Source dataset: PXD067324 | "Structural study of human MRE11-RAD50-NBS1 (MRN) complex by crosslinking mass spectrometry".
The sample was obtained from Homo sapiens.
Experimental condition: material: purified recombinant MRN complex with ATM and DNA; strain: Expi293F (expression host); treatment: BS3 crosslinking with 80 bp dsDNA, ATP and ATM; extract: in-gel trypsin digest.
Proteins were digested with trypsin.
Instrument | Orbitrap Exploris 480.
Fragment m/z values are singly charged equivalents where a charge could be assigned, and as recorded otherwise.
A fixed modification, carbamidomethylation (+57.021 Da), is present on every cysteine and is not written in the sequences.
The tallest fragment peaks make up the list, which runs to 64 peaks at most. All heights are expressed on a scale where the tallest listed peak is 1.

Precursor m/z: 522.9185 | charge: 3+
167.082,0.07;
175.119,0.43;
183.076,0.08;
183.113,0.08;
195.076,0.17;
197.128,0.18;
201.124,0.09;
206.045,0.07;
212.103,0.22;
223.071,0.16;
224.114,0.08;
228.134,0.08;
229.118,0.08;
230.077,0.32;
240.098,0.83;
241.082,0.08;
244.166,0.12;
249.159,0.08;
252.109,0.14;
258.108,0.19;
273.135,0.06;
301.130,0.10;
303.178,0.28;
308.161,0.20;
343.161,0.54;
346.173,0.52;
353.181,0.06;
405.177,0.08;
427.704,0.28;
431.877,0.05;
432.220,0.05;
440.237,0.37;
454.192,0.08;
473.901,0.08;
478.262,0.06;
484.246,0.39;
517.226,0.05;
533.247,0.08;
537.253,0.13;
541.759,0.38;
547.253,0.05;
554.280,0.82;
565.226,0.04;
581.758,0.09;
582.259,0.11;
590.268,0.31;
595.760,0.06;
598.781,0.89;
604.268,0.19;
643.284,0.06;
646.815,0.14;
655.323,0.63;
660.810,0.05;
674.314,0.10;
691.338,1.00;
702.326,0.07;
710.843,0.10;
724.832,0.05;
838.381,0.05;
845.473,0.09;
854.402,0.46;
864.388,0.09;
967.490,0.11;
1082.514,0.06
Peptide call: EQLNDLYHNHQR
Confidence in the match: 99%
Could also be: n/a
Mods: none; Explained intensity: 78%; Cleavages seen: 10 of 11; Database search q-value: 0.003; Protein: DNA repair protein RAD50 (RAD50, Q92878); Position in protein: 302-313; Organism: Homo sapiens; Neutral mass: 1565.734 Da; Cleavage: one end was not made by the enzyme; Order not fixed by the main ion series: E1-Q2
Interpreted peaks:
175.119 y1
303.178 y2
440.237 y3
554.280 y4
691.338 y5
346.173 y5^2
854.402 y6
427.704 y6^2
967.490 y7
484.246 y7^2
1082.514 y8
541.759 y8^2
598.781 y9^2
655.323 y10^2
258.108 b2
537.253 y4-17
674.314 y5-17
533.247 y8-17^2
590.268 y9-17^2
646.815 y10-17^2
710.843 y11-17^2
240.098 b2-18
241.082 b2-17
353.181 b3-18
201.124 internal-DL-28
224.114 internal-HN-28
228.134 internal-LN
229.118 internal-DL
230.077 internal-ND
252.109 internal-HN
273.135 internal-YH-28
301.130 internal-YH
343.161 internal-LND
517.226 internal-HNHQ